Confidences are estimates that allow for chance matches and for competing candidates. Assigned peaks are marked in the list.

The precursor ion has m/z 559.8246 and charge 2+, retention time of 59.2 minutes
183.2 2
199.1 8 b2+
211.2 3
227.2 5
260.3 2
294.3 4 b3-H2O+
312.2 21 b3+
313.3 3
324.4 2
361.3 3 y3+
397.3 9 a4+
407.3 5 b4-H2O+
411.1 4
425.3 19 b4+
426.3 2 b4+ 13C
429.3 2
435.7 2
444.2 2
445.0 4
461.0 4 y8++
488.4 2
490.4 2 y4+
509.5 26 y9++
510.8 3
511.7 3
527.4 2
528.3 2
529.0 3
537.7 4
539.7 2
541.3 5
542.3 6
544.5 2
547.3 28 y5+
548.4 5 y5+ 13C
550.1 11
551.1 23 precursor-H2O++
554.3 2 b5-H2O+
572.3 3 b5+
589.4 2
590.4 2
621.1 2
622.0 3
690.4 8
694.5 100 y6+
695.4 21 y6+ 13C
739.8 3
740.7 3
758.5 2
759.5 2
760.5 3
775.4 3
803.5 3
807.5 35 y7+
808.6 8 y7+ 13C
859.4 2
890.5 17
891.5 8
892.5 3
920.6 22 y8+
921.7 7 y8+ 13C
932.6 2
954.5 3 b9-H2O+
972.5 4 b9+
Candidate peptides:
1) TPLIFGETLK: 0.99
Formula: C53H87N11O15
Intensity explained: 72%
Observed mass: 1117.635 Da
Order not fixed by the main ion series: T8-L9

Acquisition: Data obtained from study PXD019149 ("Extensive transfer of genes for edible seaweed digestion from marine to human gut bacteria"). Sample species: Bacteroides thetaiotaomicron. Sample details: strain: 3731. For digestion, trypsin was used. Fragmentation: CID; instrument: LTQ Orbitrap Classic. The fragment scans are low resolution (about ±0.5 m/z).